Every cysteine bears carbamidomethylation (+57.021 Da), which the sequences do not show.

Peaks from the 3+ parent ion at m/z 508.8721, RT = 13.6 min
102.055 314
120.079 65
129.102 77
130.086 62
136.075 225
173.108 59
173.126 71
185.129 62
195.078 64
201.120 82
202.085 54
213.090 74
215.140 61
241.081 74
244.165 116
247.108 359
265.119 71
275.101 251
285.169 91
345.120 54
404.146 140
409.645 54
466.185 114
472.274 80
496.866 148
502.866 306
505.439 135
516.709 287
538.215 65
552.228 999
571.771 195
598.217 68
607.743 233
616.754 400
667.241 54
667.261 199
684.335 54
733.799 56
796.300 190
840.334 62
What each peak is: 538.215 [y4]; 345.120 [y5 2+ +E(na)]; 409.645 [y6 2+ +E]; 466.185 [y7 2+ +L]; 516.709 [y8 2+ +T]; 552.228 [y9 2+ +A]; 616.754 [y10 2+ +E]; 129.102 [y1-H2O]; 130.086 [y1-NH3]; 201.120 [y2-NH3]; 607.743 [y10-H2O 2+]; 275.101 [b2-H2O]; 404.146 [b3-H2O]; 102.055 [a1]; 265.119 [a2]; 502.866 [precursor-H2O 3+]; 215.140 [int TL]; 136.075 [imm Y]
Peptide: EYEATLEECCAK, carrying a sodium ion in place of a proton (+21.982 Da) at an undetermined site
Certainty: highly likely, 90%
Protein match: Albumin (ALB, P02769)
Location: 375-386
Organism: Bos taurus
Observed mass: 1523.594 Da

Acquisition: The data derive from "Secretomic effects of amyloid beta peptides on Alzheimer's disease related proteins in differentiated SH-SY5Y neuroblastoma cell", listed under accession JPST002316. The sample was sourced from Homo sapiens. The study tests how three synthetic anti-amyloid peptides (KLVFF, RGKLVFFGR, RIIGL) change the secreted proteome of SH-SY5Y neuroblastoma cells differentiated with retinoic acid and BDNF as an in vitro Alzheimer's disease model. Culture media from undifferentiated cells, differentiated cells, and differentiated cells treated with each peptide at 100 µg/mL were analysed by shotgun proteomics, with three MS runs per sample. Conditions of this sample: strain: SH-SY5Y; material: culture medium (secretome); differentiation: retinoic acid and BDNF; dose: 100 µg/mL; medium: DMEM with 10% FBS; method: nanoLC ZenoTOF 7600 DDA. The sample was digested using trypsin. Fragmented by HCD.